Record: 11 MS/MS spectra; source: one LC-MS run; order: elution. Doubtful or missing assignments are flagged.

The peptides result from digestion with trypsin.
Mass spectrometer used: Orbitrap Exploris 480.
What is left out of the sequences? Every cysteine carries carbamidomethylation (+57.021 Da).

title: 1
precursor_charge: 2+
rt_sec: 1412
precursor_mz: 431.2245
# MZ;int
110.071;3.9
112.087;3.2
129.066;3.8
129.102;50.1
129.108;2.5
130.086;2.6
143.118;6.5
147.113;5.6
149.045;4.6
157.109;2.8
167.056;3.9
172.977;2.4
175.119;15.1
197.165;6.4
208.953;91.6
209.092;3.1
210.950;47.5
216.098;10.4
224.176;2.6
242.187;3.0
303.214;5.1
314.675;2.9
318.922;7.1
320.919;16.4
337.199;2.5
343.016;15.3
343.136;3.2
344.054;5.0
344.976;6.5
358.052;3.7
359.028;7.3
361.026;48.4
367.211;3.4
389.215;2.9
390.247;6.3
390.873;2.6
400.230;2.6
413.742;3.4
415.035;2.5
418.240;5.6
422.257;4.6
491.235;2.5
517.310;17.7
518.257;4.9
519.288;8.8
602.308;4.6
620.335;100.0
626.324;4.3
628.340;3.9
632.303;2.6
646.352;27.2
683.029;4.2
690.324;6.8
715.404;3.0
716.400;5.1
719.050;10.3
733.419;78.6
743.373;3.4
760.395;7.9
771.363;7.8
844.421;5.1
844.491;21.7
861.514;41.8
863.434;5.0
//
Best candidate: TNEVDRK
Assignment confidence: good, 90%
Mods: none
Calculated mass: 860.4352 Da
Order not fixed by the main ion series: none
Fragment ions: y1-18 (129.102), y5 (646.352), y4 (517.310), b2 (216.098), y6 (760.395), y1 (147.113), y3 (418.240), y2 (303.214), y5-18 (628.340), y6-17 (743.373), imm(R-17) (112.087), y5-18(2+) (314.675), y1-17 (130.086), y3-18 (400.230)

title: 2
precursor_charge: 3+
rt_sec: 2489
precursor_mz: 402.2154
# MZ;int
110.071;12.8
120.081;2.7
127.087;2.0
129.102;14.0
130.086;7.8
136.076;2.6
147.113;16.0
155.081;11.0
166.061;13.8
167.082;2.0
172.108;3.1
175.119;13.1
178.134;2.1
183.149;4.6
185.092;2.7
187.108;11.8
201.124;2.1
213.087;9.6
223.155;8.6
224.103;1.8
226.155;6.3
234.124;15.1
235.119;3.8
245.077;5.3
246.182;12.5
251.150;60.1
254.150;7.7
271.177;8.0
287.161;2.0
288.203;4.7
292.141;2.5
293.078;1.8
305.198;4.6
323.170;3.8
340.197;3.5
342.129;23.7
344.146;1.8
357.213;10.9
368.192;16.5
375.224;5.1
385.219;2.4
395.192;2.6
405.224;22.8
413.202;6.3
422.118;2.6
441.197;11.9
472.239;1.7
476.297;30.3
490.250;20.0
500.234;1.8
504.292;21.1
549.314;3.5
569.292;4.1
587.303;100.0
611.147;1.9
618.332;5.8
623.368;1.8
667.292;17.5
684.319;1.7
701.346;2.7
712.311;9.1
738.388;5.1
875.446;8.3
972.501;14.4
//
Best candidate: LHPGVNPDEVK
Assignment confidence: firm, 99%
Mods: none
Calculated mass: 1203.6248 Da
Order not fixed by the main ion series: L1-H2, P3-G4
Fragment ions: y5 (587.303), b2 (251.150), a5 (476.297), PDE internal (342.129), b4 (405.224), b5 (504.292), y4 (490.250), PGVN internal (368.192), y1 (147.113), y1-18 (129.102), imm(H) (110.071), y2 (246.182), PDEV internal (441.197), PG internal (155.081), y3-18 (357.213), PD internal (213.087), a2 (223.155), y1-17 (130.086), PGV internal (254.150), b6 (618.332), DE internal (245.077), y3 (375.224), y5-18 (569.292), HP internal (235.119), PD-28 internal (185.092), y6 (701.346), HPG internal (292.141), PG-28 internal (127.087), DEV internal (344.146), y4-18 (472.239), y6-17 (684.319)

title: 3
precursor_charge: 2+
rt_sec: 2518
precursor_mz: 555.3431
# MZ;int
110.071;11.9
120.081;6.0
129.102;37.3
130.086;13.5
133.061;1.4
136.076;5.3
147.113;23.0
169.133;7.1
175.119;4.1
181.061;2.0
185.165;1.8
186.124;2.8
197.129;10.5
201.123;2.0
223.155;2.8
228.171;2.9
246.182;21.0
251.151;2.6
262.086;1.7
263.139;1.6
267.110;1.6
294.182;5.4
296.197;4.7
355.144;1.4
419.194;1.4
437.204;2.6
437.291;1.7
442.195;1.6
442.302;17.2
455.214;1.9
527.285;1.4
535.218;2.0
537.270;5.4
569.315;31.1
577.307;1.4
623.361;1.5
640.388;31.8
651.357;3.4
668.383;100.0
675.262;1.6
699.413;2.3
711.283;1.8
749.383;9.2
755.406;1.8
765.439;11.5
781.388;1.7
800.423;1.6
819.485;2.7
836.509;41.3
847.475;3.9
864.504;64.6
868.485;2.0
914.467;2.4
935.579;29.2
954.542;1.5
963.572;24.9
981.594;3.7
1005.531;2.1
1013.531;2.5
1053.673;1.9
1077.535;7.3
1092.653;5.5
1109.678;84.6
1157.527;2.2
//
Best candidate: RIQNGVPVVK
Assignment confidence: firm, 98%
Mods: none
Calculated mass: 1108.6717 Da
Order not fixed by the main ion series: R1-G5
Fragment ions: b6 (668.383), prec (1109.678), b8 (864.504), a8 (836.509), y1-18 (129.102), a6 (640.388), b5 (569.315), a9 (935.579), b9 (963.572), y1 (147.113), y2 (246.182), y4 (442.302), y1-17 (130.086), b7 (765.439), VP internal (197.129), VP-28 internal (169.133), VPV internal (296.197), b8-17 (847.475), b6-17 (651.357), y2-18 (228.171)

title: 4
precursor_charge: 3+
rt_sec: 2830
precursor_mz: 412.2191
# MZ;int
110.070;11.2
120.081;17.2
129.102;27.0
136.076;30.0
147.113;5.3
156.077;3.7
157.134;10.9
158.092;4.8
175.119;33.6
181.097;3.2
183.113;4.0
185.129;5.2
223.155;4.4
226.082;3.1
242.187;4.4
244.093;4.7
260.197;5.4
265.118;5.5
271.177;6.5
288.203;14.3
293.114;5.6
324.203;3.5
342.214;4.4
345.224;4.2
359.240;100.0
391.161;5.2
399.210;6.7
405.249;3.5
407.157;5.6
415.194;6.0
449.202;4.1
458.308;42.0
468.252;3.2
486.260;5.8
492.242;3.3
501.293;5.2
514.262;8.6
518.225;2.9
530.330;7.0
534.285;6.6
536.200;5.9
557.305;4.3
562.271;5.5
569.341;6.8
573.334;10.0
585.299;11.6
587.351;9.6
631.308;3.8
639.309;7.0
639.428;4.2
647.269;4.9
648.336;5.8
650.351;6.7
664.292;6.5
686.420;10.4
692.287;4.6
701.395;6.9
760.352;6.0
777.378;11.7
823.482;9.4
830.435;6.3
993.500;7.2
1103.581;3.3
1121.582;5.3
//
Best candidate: EREVAFQDIK
Assignment confidence: good, 90%
Mods: none
Calculated mass: 1233.6354 Da
Order not fixed by the main ion series: E1-E3, F6-D8
Fragment ions: y1-18 (129.102), imm(F) (120.081), b5 (585.299), b4 (514.262), y5 (650.351), b3 (415.194), y4-17 (486.260), y2 (260.197), y1 (147.113), y2-18 (242.187), a5 (557.305)

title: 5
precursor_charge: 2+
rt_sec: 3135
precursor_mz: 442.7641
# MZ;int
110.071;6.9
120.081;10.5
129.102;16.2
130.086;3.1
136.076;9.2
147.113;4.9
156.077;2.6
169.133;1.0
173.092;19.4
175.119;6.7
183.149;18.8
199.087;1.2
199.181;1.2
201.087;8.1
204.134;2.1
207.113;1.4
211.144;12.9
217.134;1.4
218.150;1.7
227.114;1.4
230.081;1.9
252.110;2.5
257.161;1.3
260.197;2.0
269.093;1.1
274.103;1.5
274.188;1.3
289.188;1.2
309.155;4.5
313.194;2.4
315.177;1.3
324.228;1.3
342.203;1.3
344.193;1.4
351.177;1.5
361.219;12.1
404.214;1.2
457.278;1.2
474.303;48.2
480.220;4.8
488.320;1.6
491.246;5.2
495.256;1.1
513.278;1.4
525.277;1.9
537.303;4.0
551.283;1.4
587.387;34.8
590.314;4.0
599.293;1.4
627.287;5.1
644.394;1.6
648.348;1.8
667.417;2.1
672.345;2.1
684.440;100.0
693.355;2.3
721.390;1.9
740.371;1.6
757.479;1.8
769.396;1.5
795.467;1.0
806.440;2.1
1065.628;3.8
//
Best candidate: AEPLISVR
Assignment confidence: firm, 99%
Mods: none
Calculated mass: 883.5127 Da
Order not fixed by the main ion series: A1-E2
Fragment ions: y6 (684.440), y4 (474.303), y5 (587.387), a2 (173.092), PL-28 internal (183.149), PL internal (211.144), y3 (361.219), b2 (201.087), y1 (175.119), y6-17 (667.417), y3-17 (344.193), y2-17 (257.161), y2 (274.188), PLI internal (324.228), y4-17 (457.278), y7-18 (795.467)

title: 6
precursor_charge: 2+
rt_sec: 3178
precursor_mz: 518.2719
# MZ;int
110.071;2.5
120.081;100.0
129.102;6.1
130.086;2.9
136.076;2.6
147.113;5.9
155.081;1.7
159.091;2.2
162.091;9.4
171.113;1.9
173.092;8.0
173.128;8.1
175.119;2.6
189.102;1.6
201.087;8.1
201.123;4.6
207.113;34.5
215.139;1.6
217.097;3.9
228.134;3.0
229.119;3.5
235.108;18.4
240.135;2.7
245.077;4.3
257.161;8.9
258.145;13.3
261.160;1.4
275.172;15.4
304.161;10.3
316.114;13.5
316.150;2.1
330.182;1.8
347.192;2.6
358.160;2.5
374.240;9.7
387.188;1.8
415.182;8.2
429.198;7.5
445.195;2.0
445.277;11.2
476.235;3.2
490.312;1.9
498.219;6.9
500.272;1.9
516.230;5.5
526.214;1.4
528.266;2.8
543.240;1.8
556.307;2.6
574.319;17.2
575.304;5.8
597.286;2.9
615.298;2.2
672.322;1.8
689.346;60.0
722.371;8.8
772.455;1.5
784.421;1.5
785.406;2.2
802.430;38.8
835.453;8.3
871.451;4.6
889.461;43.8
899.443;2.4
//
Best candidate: AELFVEAEK
Assignment confidence: firm, 99%
Mods: none
Calculated mass: 1034.5284 Da
Order not fixed by the main ion series: A1-E2, A7-E8
Fragment ions: imm(F) (120.081), b6 (689.346), y2-18 (258.145), y6 (722.371), y7 (835.453), b2 (201.087), a2 (173.092), VEAE internal (429.198), y1-18 (129.102), y1 (147.113), y5 (575.304), y4 (476.235), y1-17 (130.086), y3 (347.192)
Apparently also in the isolation window: FSIDEAVQK/2 at m/z 518.77, with b2 (235.108), y2 (275.172), y3 (374.240), y4 (445.277), y5 (574.319), y7 (802.430), y8 (889.461)

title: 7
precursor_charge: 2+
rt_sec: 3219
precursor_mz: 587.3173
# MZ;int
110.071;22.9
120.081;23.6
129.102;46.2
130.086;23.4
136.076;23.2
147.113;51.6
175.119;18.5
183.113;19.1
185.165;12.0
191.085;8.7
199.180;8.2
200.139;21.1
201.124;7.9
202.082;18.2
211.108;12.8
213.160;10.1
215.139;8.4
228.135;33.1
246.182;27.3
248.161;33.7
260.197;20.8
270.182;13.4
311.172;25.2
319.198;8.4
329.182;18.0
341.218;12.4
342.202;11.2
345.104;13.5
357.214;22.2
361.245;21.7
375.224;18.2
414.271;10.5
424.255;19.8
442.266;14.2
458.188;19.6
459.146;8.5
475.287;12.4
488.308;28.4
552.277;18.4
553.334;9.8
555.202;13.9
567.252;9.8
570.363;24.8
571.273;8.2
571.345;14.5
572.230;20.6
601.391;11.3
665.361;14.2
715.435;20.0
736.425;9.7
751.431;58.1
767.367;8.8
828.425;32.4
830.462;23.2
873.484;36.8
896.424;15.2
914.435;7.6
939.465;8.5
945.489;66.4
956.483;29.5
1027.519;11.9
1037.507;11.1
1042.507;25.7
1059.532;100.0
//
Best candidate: SNVHELSFLK
Assignment confidence: firm, 98%
Mods: none
Calculated mass: 1172.6190 Da
Order not fixed by the main ion series: S1-N2, L6-S7
Fragment ions: y1 (147.113), y1-18 (129.102), y7 (873.484), imm(F) (120.081), y1-17 (130.086), imm(H) (110.071), y2 (260.197), b2 (202.082), b8-18 (896.424), b9 (1027.519), b5 (567.252), y6 (736.425), b7 (767.367), b8 (914.435)
Apparently also in the isolation window: INDDNLIEVK/2 at m/z 586.81, with b2 (228.135), y2 (246.182), y3 (375.224), b4 (458.188), y4 (488.308), b5 (572.230), y5 (601.391), y6 (715.435), y7 (830.462), y8 (945.489), y9 (1059.532)

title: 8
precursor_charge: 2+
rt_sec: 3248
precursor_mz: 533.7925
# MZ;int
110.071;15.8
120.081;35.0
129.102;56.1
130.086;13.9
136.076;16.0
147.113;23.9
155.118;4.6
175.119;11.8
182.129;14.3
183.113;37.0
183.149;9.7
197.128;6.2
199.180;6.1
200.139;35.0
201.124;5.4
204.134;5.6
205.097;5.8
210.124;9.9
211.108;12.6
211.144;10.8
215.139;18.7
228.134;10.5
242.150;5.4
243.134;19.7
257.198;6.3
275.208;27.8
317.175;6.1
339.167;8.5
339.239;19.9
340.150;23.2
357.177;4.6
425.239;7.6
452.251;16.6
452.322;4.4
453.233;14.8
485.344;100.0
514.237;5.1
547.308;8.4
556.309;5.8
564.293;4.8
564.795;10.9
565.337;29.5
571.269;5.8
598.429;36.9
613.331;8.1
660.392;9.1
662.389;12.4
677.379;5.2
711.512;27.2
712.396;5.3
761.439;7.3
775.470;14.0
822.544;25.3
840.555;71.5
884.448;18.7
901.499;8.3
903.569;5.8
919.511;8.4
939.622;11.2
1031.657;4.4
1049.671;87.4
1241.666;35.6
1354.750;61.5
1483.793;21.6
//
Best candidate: FGTTIETLGK
Assignment confidence: good, 90%
Mods: none
Calculated mass: 1065.5706 Da
Order not fixed by the main ion series: E6-L8
Fragment ions: y1-18 (129.102), imm(F) (120.081), y1 (147.113), y1-17 (130.086), y6 (660.392), y5 (547.308), y9 (919.511), y9-18 (901.499), y7 (761.439), b2 (205.097), y2 (204.134)

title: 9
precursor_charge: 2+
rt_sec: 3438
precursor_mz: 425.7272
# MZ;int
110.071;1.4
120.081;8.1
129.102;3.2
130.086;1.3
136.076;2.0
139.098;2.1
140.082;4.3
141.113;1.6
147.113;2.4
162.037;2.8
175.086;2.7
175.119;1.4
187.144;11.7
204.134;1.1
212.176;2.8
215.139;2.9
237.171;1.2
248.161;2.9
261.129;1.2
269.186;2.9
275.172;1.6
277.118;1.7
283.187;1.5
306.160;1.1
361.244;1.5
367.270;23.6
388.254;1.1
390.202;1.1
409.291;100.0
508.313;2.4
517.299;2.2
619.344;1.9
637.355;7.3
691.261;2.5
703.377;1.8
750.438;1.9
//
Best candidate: FWELAGK
Assignment confidence: good, 90%
Mods: none
Calculated mass: 849.4385 Da
Order not fixed by the main ion series: none
Fragment ions: imm(F) (120.081), y1-18 (129.102), y1 (147.113), y5 (517.299), y6 (703.377), y3 (275.172), y1-17 (130.086), y2 (204.134), a2 (306.160), y4 (388.254)

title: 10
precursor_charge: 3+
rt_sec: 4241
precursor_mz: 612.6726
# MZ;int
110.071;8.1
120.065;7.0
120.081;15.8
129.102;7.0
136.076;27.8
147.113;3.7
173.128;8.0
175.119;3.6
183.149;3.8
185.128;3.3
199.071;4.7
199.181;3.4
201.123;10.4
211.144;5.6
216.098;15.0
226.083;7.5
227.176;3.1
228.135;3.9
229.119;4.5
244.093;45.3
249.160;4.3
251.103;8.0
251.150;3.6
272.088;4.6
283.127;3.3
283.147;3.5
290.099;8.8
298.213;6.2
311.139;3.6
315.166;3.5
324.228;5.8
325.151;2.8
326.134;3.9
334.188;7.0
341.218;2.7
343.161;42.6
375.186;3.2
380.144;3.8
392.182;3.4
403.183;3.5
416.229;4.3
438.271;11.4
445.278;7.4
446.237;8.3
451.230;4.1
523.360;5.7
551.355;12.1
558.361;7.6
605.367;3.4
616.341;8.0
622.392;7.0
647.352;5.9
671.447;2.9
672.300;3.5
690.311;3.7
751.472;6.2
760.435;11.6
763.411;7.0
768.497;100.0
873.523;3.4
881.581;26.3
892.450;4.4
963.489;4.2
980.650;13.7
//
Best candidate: AHEIPVLIAEFGIPSSR
Assignment confidence: good, 90%
Mods: none
Calculated mass: 1834.9941 Da
Order not fixed by the main ion series: A1-I4, P5-V6, G12-I13, P14-S16
Fragment ions: imm(F) (120.081), b7 (760.435), y4 (446.237), imm(H) (110.071), y6 (616.341), y7 (763.411), b6 (647.352), y8 (892.450), y9 (963.489), b4 (451.230), y1 (175.119), b8 (873.523)

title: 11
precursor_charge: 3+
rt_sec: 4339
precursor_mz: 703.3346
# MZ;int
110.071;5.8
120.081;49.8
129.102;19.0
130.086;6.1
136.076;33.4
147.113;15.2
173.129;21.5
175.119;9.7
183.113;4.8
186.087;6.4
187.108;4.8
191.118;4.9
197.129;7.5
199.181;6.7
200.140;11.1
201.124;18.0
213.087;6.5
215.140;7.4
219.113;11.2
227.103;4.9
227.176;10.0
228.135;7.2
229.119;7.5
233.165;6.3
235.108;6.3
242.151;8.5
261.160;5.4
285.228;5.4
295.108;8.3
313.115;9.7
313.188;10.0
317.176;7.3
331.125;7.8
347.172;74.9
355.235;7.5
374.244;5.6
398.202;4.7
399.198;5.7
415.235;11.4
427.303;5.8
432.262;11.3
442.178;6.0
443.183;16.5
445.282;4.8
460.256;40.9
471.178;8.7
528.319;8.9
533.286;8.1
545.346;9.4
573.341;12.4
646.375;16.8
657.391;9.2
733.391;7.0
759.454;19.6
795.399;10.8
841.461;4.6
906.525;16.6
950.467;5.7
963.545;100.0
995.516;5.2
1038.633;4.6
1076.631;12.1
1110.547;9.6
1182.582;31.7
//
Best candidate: LDGIDFDIIDDENTAWQK
Assignment confidence: tentative, 60%
Not ruled out: YSQGQRYEEMLGNYKNK (speculative, 5%)
Fragment ions (best match): imm(F) (120.081), y1-18 (129.102), a2 (201.124), y1 (147.113), b2 (229.119), y5(2+) (317.176), y1-17 (130.086)